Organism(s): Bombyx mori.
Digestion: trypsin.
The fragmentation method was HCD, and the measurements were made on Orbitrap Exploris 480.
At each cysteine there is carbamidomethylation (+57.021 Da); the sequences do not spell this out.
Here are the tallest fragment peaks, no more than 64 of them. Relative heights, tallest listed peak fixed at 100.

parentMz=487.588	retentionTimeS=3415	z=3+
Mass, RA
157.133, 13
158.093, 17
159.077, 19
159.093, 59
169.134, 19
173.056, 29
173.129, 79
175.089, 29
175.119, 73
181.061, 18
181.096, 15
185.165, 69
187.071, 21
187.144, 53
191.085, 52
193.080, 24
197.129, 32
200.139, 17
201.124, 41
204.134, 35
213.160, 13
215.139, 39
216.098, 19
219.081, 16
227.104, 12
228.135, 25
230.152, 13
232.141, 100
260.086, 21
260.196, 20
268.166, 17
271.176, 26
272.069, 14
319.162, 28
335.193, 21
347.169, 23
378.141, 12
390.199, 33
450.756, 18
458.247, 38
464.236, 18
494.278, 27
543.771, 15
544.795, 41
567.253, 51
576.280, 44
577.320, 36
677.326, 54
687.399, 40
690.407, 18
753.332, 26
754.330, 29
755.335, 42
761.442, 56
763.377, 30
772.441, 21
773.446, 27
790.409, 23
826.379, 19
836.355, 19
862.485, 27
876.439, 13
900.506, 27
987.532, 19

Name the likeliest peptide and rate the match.
DGSITSGGVTKPWR
Est. probability: 0.99
Runners-up: none found

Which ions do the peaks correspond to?
175.119 [y1] | 458.247 [y3] | 687.399 [y5] | 900.506 [y8] | 450.756 [y8^2] | 987.532 [y9] | 494.278 [y9^2] | 544.795 [y10^2] | 173.056 [b2] | 260.086 [b3] | 158.093 [y1-17] | 335.193 [y5-18^2] | 159.093 [immonium W]

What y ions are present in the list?
y1, y3, y5, y8, y9 and y10.

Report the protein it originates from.
p50 protein (693016, Q17233), residues 418 to 431.

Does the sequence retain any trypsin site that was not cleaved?
The peptide contains none.